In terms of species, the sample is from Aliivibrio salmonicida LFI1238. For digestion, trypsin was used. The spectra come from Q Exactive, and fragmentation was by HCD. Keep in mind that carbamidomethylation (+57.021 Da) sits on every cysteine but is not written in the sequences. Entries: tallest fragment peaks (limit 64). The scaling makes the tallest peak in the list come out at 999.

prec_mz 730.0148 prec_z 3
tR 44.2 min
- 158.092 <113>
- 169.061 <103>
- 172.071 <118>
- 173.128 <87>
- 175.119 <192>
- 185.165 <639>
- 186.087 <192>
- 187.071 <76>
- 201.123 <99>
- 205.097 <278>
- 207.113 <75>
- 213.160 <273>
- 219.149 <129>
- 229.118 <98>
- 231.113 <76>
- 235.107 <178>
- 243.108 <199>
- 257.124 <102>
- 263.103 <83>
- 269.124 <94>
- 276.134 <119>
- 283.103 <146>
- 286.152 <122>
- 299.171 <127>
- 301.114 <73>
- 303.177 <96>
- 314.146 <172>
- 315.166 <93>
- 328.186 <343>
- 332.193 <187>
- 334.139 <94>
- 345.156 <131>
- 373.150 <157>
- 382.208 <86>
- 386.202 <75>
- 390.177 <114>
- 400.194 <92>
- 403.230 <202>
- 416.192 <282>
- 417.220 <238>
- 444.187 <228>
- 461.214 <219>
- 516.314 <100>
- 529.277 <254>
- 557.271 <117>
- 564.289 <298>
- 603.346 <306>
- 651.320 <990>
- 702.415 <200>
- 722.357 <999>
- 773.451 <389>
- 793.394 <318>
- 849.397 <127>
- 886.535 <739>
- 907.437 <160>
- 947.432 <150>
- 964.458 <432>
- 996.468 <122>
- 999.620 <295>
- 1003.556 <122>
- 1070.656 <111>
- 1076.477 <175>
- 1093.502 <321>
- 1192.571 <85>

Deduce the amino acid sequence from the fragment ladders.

The precursor ion at m/z 730.0148 carries charge 3+, so its neutral mass is 2187.023 Da.

In the y series, reading runs from the C-terminus and begins at water plus a proton (19.018):
y1 175.119: +156.101 = R
y2 303.177: +128.058 = Q
y3 417.220: +114.043 = N
y4 564.289: +147.069 = F
y5 651.320: +87.031 = S
y6 722.357: +71.037 = A
y7 793.394: +71.037 = A
y8 907.437: +114.043 = N
y9 964.458: +57.021 = G
y10 1093.502: +129.044 = E
y11 1192.571: +99.069 = V
Step from the final y ion to the whole peptide (MH+): 995.46 = a gap, not read here

Starting from a proton (1.007), the b series reads from the N-terminus:
b2 213.160: +212.153 = a gap that could be L/I + V
b3 328.186: +115.026 = D
b? 849.397: +521.211 = a gap, not read here
b? 996.468: +147.071 = F

Reading, N- to C-terminus: [212.153]D[521.211]FVEGNAASFNQR (unresolved stretches are given as masses).

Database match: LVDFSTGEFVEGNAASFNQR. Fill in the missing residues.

Gap 212.153 -> LV (212.152)
Gap 521.211 -> FSTGE (521.212)
The peptide's calculated mass is 2187.023 Da.

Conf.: 99%
Peak assignments: 158.092: y1-NH3; 169.061: int GE-H2O; 172.071: int GN; 175.119: y1; 185.165: a2; 186.087: int NA; 187.071: int GE; 201.123: int VE-CO; 207.113: int FS-CO; 213.160: b2; 229.118: int VE; 235.107: int FS; 243.108: int NQ; 257.124: int NAA; 263.103: int DF; 283.103: int EGN-H2O; 286.152: y2-NH3; 301.114: int EGN; 303.177: y2; 314.146: int GNAA; 328.186: b3; 334.139: int GEF; 390.177: int FNQ; 400.194: y3-NH3; 417.220: y3; 564.289: y4; 651.320: y5; 722.357: y6; 793.394: y7; 849.397: b8; 907.437: y8; 947.432: y9-NH3; 964.458: y9; 996.468: b9; 1076.477: y10-NH3; 1093.502: y10; 1192.571: y11